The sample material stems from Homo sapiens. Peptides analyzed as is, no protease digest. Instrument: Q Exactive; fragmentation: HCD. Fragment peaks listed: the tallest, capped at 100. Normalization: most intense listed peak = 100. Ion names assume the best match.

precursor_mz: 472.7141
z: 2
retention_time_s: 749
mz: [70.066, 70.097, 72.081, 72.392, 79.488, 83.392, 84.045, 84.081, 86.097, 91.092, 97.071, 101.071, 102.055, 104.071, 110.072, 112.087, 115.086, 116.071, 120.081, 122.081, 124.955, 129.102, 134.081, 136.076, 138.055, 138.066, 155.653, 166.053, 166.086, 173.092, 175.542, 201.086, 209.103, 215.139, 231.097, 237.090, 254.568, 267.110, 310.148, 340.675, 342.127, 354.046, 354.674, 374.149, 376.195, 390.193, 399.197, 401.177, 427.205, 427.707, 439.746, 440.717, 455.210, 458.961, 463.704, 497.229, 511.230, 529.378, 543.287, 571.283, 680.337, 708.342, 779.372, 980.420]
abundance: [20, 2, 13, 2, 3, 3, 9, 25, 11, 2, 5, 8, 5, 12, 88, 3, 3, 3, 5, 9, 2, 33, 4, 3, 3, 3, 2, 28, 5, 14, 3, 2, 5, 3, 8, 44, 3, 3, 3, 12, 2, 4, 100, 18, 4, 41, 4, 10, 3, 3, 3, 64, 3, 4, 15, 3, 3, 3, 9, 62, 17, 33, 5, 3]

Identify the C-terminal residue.
Methionine [M].

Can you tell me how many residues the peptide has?
Residues: 8.

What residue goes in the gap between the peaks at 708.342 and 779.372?
For a gap of 71.030, the match is alanine (A), with residue mass 71.037.

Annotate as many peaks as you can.
y1: 166.053
y2: 237.090
y3: 374.149
b3: 401.177
b5: 571.283
b6: 708.342
b6++: 354.674
b7: 779.372
b7++: 390.193
y2-CH4SO: 173.092
y4-H2O: 455.210
a5: 543.287
precursor-CH4SO++: 440.717
HA internal: 209.103
V immonium: 72.081
E-H2O immonium: 84.045
E immonium: 102.055
H immonium: 110.072
R-NH3 immonium: 112.087

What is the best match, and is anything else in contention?
REDAVHAM(ox)
Estimated confidence: 90%
Could also be: -

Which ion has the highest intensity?
Peak m/z 354.674 -> b6++: the first 6 residues (REDAVH), charge 2+.

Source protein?
RNA-binding protein 47 (RBM47, A0AV96), residues 291 to 298.

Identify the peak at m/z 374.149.
The peak at m/z 374.149 is the ion y3, which here means the last 3 residues (HAM), charge 1+.